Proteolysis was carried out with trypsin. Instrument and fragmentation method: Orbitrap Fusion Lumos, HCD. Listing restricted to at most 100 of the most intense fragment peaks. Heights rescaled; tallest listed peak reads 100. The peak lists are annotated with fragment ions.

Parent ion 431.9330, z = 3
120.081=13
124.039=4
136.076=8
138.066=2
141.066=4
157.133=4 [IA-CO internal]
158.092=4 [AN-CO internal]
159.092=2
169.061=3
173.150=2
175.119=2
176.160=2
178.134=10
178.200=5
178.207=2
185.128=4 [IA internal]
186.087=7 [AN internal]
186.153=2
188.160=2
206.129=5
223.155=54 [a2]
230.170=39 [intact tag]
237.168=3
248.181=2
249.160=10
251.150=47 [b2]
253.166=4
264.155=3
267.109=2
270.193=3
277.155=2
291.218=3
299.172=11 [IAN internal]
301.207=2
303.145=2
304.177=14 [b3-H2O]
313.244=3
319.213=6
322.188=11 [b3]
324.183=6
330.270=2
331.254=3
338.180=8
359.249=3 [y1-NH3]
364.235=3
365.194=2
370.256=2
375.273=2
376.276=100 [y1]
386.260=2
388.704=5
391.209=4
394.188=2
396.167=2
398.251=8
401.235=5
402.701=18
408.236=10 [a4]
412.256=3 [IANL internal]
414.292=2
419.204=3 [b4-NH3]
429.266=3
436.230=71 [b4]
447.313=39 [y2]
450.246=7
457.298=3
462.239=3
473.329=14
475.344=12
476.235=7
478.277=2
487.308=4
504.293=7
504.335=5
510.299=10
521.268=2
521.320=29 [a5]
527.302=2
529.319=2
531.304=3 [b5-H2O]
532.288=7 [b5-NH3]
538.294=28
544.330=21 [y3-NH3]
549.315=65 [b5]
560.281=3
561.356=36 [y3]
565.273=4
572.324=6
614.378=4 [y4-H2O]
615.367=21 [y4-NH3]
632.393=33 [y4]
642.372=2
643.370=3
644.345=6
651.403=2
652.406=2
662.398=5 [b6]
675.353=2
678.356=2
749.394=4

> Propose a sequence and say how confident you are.
HIANLLANAK[TMT6plex] (very high)

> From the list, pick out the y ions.
y1, y2, y3 and y4.

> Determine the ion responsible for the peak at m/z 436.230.
The annotation at m/z 436.230 is b4, which stands for the first 4 residues (HIAN), charge 1+.

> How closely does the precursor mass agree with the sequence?
The computed m/z is 431.9329; the error is therefore +0.3 ppm.